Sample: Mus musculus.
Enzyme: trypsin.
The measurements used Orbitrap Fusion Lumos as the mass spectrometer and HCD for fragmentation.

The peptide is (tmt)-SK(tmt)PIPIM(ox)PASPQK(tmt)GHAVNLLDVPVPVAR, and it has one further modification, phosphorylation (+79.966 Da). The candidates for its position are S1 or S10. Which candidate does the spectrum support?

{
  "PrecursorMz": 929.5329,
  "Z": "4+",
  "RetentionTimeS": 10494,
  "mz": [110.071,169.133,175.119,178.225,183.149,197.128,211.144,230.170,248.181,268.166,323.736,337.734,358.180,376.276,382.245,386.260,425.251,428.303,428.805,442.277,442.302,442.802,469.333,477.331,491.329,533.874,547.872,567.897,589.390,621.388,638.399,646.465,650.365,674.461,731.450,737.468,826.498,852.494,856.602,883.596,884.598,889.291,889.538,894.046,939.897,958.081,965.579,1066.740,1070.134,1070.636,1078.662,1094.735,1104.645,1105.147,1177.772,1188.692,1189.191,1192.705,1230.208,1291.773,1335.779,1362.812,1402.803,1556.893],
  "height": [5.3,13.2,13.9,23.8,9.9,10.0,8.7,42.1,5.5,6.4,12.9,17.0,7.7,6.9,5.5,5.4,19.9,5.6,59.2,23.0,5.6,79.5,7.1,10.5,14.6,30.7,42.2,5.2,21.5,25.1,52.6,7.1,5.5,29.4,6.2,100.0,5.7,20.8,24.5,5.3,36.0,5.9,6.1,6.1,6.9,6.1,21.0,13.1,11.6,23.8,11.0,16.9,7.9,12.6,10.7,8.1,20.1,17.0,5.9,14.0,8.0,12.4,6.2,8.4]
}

On the basis of b4++ at 442.802, b6++ at 547.872 and b4 at 884.598, the site that fits is S10, not S1. The peptide is (tmt)-SK(tmt)PIPIM(ox)PAS(ph)PQK(tmt)GHAVNLLDVPVPVAR, with the modification on S10.

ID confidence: 99%
Peak identities: 110.071 -> immonium H | 169.133 -> int VP-CO | 175.119 -> y1 | 183.149 -> int PI-CO | 197.128 -> int VP | 211.144 -> int PI | 230.170 -> cleaved tag | 268.166 -> int PVA | 337.734 -> b2++ | 358.180 -> int PIM(ox) | 386.260 -> b3++ | 425.251 -> y4-NH3 | 442.277 -> y4 | 442.802 -> b4++ | 491.329 -> b5++ | 547.872 -> b6++ | 621.388 -> b7++ | 638.399 -> y6 | 646.465 -> a2 | 674.461 -> b2 | 737.468 -> y7 | 852.494 -> y8 | 856.602 -> a4 | 884.598 -> b4 | 965.579 -> y9 | 1066.740 -> a6 | 1070.134 -> y18++ | 1070.636 -> y18++ isotope | 1078.662 -> y10 | 1094.735 -> b6 | 1104.645 -> y19-H3PO4++ | 1105.147 -> y19-H3PO4++ isotope | 1177.772 -> b7-CH4SO | 1188.692 -> y21-H3PO4++ | 1189.191 -> y21-H3PO4++ isotope | 1192.705 -> y11 | 1291.773 -> y12 | 1362.812 -> y13 | 1556.893 -> y15